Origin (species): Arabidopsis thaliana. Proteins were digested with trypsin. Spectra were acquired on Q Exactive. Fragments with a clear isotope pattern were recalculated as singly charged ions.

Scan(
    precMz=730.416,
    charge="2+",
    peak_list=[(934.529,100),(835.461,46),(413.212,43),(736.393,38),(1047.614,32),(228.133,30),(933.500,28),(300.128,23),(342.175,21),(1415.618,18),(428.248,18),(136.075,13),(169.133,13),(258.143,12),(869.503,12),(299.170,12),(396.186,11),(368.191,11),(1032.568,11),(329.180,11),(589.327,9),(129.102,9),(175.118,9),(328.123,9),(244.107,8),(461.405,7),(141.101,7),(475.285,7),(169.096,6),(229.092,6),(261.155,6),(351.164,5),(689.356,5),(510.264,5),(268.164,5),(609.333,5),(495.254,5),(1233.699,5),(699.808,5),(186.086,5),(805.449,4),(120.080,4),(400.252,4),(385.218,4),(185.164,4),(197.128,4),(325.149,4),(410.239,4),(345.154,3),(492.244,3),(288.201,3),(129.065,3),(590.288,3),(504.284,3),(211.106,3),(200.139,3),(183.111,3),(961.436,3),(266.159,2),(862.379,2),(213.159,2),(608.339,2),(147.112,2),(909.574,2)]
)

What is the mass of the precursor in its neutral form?
Take the m/z, subtract 1.00728, multiply what remains by 2, and you get 1458.817 Da.

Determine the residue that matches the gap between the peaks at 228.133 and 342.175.
Difference 114.042, in line with asparagine (N) (residue mass 114.043).

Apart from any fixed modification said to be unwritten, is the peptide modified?
No.

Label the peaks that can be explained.
147.112 y1 | 475.285 y4 | 589.327 y5 | 736.393 y6 | 835.461 y7 | 934.529 y8 | 1047.614 y9 | 228.133 b2 | 342.175 b3 | 413.212 b4 | 129.102 y1-H2O | 211.106 b2-NH3 | 325.149 b3-NH3 | 396.186 b4-NH3 | 608.339 b6-NH3 | 200.139 a2 | 385.218 a4 | 185.164 internal IV-CO | 186.086 internal NA | 213.159 internal IV | 229.092 internal NN | 299.170 internal NAI | 300.128 internal NNA | 329.180 internal TQV | 120.080 F immonium

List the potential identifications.
INNAIVVFNTQVK 99%

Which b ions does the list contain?
b2, b3 and b4.

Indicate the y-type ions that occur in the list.
y1, y4, y5, y6, y7, y8 and y9.

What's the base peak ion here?
m/z 934.529 is assigned as y8, that is, the last 8 residues (VVFNTQVK), charge 1+.

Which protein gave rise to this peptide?
GDSL esterase/lipase At1g33811 (At1g33811, Q8L5Z1), residues 251 to 263 (not unique: other genes encoding it, 3).